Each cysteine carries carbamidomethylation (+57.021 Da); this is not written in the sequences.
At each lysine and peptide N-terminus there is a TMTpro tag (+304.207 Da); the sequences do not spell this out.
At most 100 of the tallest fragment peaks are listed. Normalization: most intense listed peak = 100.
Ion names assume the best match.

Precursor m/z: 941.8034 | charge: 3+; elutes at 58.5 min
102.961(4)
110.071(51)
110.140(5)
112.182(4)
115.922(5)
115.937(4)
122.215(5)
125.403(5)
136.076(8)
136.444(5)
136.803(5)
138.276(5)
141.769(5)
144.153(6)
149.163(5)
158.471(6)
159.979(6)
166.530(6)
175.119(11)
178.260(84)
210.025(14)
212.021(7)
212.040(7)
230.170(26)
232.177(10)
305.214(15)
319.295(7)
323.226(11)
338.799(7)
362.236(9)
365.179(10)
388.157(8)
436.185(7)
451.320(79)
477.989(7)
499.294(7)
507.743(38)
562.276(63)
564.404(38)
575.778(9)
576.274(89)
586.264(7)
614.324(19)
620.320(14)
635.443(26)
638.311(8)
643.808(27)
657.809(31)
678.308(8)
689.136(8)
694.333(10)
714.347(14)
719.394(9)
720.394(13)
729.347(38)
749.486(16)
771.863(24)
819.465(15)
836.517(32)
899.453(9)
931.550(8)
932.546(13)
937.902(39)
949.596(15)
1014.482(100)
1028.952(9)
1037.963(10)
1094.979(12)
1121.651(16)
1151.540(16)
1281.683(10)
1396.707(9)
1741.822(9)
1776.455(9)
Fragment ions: {"110.071": "imm. H", "136.076": "imm. Y", "305.214": "cleaved tag", "362.236": "b1", "365.179": "b4²⁺", "451.320": "y1", "499.294": "b2", "507.743": "b7²⁺", "564.404": "y2", "576.274": "b8²⁺", "614.324": "b3", "635.443": "y3", "657.809": "b9²⁺", "714.347": "b10²⁺", "729.347": "b4", "749.486": "y4", "771.863": "b11²⁺", "836.517": "y5", "899.453": "b6", "937.902": "b14²⁺", "949.596": "y6", "1014.482": "b7", "1028.952": "b16-H2O²⁺", "1037.963": "b16²⁺", "1094.979": "b17²⁺", "1121.651": "y8", "1151.540": "b8", "1281.683": "y9", "1396.707": "y10"}
Best hit: GHDDLGDHYLDCGDLSNALK (0.99)
Mods: only the fixed ones
Monoisotopic mass: 2822.3791 Da
Precursor mass error: +3.3 ppm
Explained intensity: 60%
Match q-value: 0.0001
Taxon: Mus musculus
Residues the ladder does not order: L5-G6, G13-D14

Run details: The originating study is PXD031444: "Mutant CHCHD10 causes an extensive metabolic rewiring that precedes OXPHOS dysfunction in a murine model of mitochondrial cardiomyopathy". The sample comes from Mus musculus. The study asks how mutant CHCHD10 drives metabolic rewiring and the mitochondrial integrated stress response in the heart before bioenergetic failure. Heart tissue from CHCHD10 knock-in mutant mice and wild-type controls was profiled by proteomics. Recorded for this sample: material: heart. Protease: trypsin. The peptide ions were fragmented by HCD; the mass spectrometer was Orbitrap Fusion Lumos.